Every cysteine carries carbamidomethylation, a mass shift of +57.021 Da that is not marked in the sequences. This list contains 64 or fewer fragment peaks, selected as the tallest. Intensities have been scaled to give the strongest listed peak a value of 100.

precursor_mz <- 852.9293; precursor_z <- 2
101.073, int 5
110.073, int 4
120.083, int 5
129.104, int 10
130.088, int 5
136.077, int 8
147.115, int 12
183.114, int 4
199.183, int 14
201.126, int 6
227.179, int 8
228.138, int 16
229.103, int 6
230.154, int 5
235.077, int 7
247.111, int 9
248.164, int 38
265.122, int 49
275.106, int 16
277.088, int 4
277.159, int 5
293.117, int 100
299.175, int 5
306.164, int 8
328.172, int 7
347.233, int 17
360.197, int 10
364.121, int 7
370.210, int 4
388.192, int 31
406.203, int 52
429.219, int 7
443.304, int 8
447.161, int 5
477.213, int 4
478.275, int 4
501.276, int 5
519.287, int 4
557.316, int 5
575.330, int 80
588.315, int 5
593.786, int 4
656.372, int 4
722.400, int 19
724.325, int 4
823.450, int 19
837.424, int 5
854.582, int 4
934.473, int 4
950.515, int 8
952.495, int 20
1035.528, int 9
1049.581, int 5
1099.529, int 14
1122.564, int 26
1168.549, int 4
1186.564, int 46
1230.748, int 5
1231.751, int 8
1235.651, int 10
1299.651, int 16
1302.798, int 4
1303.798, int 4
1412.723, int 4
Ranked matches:
1) EYLLSM[Oxidation]ETFPMVTK (confidence 0.99)
Matched intensity: 84%
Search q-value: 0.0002
From protein: Arginine deiminase (arcA, A0AAW9JM70)
Location: 107-120
Taxon: Carnobacterium maltaromaticum
Precursor neutral mass: 1703.844 Da
Order taken from the database: E1-Y2
Ion assignments:
ion	m/z
immonium F	120.083
y1-H2O	129.104
y1-NH3	130.088
immonium Y	136.077
y1	147.115
internal LS-H2O	183.114
internal LL-CO	199.183
internal LS	201.126
internal LL	227.179
internal PM	229.103
y2-H2O	230.154
internal SM[Oxidation]	235.077
y2	248.164
a2	265.122
b2-H2O	275.106
internal M[Oxidation]E	277.088
internal YL	277.159
b2	293.117
internal PMV	328.172
y3	347.233
internal SM[Oxidation]E	364.121
b3-H2O	388.192
b3	406.203
internal PMVT	429.219
y4	478.275
b4-H2O	501.276
b4	519.287
y5-H2O	557.316
y5	575.330
b5-H2O	588.315
y10^2+	593.786
y6	722.400
y7	823.450
y8	952.495
y9-CH4SO	1035.528
y9	1099.529
y10-CH4SO	1122.564
y10-H2O	1168.549
y10	1186.564
y11-CH4SO	1235.651
y11	1299.651
y12	1412.723

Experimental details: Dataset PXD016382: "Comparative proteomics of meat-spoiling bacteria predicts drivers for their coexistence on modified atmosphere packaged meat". The sample: material: bacterial cells; medium: meat simulation medium; time: exponential growth phase. Digested with trypsin. Fragmentation: HCD; instrument: Q Exactive HF-X.